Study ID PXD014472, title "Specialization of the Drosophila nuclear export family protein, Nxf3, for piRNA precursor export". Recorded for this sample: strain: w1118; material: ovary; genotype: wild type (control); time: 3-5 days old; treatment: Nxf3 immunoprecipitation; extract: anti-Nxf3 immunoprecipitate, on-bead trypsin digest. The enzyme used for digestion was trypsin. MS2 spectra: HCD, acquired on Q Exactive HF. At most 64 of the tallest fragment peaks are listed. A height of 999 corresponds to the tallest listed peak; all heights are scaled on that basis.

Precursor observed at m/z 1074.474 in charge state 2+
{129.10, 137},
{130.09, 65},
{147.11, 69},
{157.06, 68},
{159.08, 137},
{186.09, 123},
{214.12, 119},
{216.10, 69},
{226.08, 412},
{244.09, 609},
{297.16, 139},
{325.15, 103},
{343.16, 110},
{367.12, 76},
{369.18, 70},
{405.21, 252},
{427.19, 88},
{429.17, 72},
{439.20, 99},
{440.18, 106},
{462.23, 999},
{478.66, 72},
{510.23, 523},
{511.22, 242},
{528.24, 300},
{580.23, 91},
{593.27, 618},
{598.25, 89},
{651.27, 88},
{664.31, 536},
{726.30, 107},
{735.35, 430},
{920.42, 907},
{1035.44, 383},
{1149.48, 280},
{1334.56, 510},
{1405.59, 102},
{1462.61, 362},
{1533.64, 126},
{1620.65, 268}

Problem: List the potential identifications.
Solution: ENVNASAGAGQNN(+0.98)GQAAMGGSNK [0.98]

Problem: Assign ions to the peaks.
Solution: 129.10 = y1-H2O+, 130.09 = y1-NH3+, 147.11 = y1+, 159.08 = internal AS, 186.09 = internal NA, 214.12 = internal NV, 216.10 = a2+, 226.08 = b2-H2O+, 244.09 = b2+, 325.15 = b3-H2O+, 343.16 = b3+, 405.21 = y4+, 439.20 = b4-H2O+, 440.18 = b4-NH3+, 462.23 = y5+, 510.23 = b5-H2O+, 511.22 = b5-NH3+, 528.24 = b5+, 593.27 = y6+, 598.25 = b6-NH3+, 664.31 = y7+, 726.30 = b8-NH3+, 735.35 = y8+, 920.42 = y10+, 1035.44 = y11+, 1149.48 = y12+, 1334.56 = y14+, 1405.59 = y15+, 1462.61 = y16+, 1533.64 = y17+

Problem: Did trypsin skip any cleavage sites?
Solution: Count: 0.

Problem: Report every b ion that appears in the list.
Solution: b2, b3 and b5.

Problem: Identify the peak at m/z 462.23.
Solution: m/z 462.23 is y5+: the last 5 residues (GGSNK), charge 1+.

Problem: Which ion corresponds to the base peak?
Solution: The ion y5+ accounts for m/z 462.23: the last 5 residues (GGSNK), charge 1+.